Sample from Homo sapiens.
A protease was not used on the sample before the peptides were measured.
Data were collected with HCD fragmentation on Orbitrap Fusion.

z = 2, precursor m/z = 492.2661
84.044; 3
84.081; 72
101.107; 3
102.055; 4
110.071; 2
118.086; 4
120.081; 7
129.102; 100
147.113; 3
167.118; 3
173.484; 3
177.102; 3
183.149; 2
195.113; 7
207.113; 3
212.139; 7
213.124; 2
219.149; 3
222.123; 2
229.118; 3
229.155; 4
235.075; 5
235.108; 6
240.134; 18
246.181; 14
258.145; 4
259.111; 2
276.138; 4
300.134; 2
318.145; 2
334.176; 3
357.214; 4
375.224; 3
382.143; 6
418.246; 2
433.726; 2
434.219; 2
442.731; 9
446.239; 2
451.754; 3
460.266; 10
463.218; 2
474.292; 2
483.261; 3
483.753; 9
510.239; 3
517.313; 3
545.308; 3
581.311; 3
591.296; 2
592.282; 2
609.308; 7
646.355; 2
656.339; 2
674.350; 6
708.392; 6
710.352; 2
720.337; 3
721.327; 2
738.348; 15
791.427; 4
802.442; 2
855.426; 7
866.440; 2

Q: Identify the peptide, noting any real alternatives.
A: {"KM[+15.9949]SFVEKV": "secure, 99%"}

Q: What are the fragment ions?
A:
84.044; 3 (imm E-18)
84.081; 72 (imm K-17)
101.107; 3 (a1)
102.055; 4 (imm E)
110.071; 2 (?)
118.086; 4 (y1)
120.081; 7 (imm F)
129.102; 100 (?)
147.113; 3 (?)
167.118; 3 (?)
173.484; 3 (?)
177.102; 3 (?)
183.149; 2 (?)
195.113; 7 (?)
207.113; 3 (?)
212.139; 7 (b2-64)
213.124; 2 (?)
219.149; 3 (?)
222.123; 2 (?)
229.118; 3 (?)
229.155; 4 (y2-17)
235.075; 5 (?)
235.108; 6 (?)
240.134; 18 (?)
246.181; 14 (y2)
258.145; 4 (?)
259.111; 2 (b2-17)
276.138; 4 (b2)
300.134; 2 (?)
318.145; 2 (?)
334.176; 3 (internal SFV)
357.214; 4 (y3-18)
375.224; 3 (y3)
382.143; 6 (internal M[+15.9949]SF)
418.246; 2 (?)
433.726; 2 (b7(2+))
434.219; 2 (?)
442.731; 9 (?)
446.239; 2 (b4-64)
451.754; 3 (?)
460.266; 10 (precursor-64(2+))
463.218; 2 (internal SFVE)
474.292; 2 (y4)
483.261; 3 (precursor-18(2+))
483.753; 9 (precursor-17(2+))
510.239; 3 (b4)
517.313; 3 (?)
545.308; 3 (b5-64)
581.311; 3 (a5)
591.296; 2 (b5-18)
592.282; 2 (b5-17)
609.308; 7 (b5)
646.355; 2 (?)
656.339; 2 (?)
674.350; 6 (b6-64)
708.392; 6 (y6)
710.352; 2 (a6)
720.337; 3 (b6-18)
721.327; 2 (b6-17)
738.348; 15 (b6)
791.427; 4 (y7-64)
802.442; 2 (b7-64)
855.426; 7 (y7)
866.440; 2 (b7)

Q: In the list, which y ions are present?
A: y1, y2, y3, y4, y6 and y7.

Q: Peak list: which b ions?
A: b2, b4, b5, b6 and b7.